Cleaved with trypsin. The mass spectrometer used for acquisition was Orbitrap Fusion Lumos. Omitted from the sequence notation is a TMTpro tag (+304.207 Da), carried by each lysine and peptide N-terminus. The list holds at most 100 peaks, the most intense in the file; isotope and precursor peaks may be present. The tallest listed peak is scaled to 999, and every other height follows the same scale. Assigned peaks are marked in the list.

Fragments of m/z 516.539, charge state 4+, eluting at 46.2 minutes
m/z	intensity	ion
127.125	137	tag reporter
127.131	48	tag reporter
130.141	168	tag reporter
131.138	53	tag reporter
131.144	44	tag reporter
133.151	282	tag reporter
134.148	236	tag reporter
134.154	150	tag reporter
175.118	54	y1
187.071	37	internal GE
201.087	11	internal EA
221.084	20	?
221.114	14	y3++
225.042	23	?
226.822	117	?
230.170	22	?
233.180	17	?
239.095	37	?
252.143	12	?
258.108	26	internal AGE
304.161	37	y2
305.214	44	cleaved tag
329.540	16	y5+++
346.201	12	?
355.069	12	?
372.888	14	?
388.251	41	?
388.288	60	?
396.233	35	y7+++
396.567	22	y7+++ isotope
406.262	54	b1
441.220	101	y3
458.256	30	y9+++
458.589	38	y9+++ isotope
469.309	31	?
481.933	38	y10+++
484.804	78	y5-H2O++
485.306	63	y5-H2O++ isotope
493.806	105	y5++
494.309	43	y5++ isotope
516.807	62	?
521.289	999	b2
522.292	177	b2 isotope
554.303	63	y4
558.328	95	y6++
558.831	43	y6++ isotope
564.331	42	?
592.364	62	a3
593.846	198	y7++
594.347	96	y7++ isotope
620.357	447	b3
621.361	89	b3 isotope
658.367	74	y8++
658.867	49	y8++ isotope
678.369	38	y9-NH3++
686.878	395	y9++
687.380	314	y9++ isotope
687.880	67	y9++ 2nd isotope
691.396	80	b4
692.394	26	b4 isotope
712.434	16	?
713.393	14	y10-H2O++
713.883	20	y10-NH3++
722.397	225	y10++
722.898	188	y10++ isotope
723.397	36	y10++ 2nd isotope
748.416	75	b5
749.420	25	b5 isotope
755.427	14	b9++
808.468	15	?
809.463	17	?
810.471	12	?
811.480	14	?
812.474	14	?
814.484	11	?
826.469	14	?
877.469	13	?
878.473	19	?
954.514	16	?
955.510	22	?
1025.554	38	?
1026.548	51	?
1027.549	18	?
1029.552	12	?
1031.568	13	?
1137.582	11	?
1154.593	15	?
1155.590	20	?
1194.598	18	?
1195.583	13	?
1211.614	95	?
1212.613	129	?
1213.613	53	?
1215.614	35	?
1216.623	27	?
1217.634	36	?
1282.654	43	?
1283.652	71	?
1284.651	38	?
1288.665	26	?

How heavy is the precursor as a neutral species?
First m/z − 1.00728, then × 4: 2062.127 Da.

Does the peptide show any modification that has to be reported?
None to report.

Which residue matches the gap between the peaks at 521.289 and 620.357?
Measured gap 99.068 versus residue mass 99.068: a match to valine (V).

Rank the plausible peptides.
TDVAGEAEKLHER [99%]